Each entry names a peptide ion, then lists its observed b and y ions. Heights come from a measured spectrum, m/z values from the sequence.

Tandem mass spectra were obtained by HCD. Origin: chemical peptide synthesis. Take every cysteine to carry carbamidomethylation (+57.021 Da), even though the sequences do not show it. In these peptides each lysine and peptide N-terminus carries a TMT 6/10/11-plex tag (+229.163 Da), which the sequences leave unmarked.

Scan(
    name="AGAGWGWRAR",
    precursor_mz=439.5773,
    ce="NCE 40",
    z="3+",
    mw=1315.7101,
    mzs=np.array([175.119, 246.156, 294.672, 301.207, 323.183, 358.229, 416.222, 429.266, 480.252, 486.287, 508.762, 536.288, 645.358, 672.367, 729.388, 888.459, 1016.517]),
    intensities=np.array([100, 15, 2, 25, 2, 27, 2, 37, 3, 48, 9, 2, 8, 5, 8, 3, 4]),
    ion=["y(1)", "y(2)", "y(4)^2", "b(1)", "y(5)^2", "b(2)", "y(6)^2", "b(3)", "y(8)^2", "b(4)", "y(9)^2", "b(8)^2", "y(5)", "b(5)", "b(6)", "y(7)", "y(9)"]
)

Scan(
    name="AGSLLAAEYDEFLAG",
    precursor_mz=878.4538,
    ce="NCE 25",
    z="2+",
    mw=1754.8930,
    mzs=np.array([147.076, 260.160, 301.207, 445.261, 558.345, 671.429, 742.466, 813.503, 942.546, 1105.609, 1220.636, 1349.679, 1496.747]),
    intensities=np.array([2, 10, 2, 2, 13, 44, 67, 71, 100, 37, 16, 56, 19]),
    ion=["y(2)", "y(3)", "b(1)", "b(3)", "b(4)", "b(5)", "b(6)", "b(7)", "b(8)", "b(9)", "b(10)", "b(11)", "b(12)"]
)

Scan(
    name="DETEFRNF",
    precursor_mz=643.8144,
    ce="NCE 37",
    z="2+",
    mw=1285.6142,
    mzs=np.array([166.086, 345.197, 436.230, 474.240, 504.253, 575.287, 583.299, 704.330, 851.398, 942.432]),
    intensities=np.array([19, 22, 12, 37, 31, 31, 55, 100, 25, 32]),
    ion=["y(1)", "b(1)", "y(3)", "b(2)", "b(6)^2", "b(3)", "y(4)", "b(4)", "b(5)", "y(7)"]
)

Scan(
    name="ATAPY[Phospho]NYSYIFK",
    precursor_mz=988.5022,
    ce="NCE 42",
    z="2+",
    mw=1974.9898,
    mzs=np.array([301.207, 376.276, 402.255, 473.292, 523.344, 570.345, 636.428, 799.492, 813.375, 886.524, 927.417, 1049.587, 1090.481, 1163.630, 1503.712]),
    intensities=np.array([65, 46, 100, 70, 51, 3, 19, 12, 3, 11, 7, 5, 2, 2, 2]),
    ion=["b(1)", "y(1)", "b(2)", "b(3)", "y(2)", "b(4)", "y(3)", "y(4)", "b(5)", "y(5)", "b(6)", "y(6)", "b(7)", "y(7)", "y(9)"]
)

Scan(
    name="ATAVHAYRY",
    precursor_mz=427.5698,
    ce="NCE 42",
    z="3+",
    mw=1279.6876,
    mzs=np.array([182.081, 301.207, 338.182, 355.174, 355.213, 402.255, 473.292, 501.246, 572.283, 572.361, 709.342, 808.410]),
    intensities=np.array([1, 30, 18, 5, 2, 94, 100, 13, 43, 22, 14, 1]),
    ion=["y(1)", "b(1)", "y(2)", "y(5)^2", "b(5)^2", "b(2)", "b(3)", "y(3)", "y(4)", "b(4)", "y(5)", "y(6)"]
)

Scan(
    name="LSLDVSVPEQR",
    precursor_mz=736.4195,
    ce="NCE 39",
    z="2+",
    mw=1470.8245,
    mzs=np.array([175.119, 303.178, 343.254, 430.286, 529.273, 543.370, 628.341, 658.397, 715.373, 757.466, 814.442, 844.498, 929.469, 943.566, 1042.553, 1129.585, 1169.661, 1297.720]),
    intensities=np.array([50, 80, 51, 29, 35, 10, 5, 100, 17, 26, 74, 69, 19, 28, 11, 38, 12, 10]),
    ion=["y(1)", "y(2)", "b(1)", "b(2)", "y(4)", "b(3)", "y(5)", "b(4)", "y(6)", "b(5)", "y(7)", "b(6)", "y(8)", "b(7)", "y(9)", "y(10)", "b(9)", "b(10)"]
)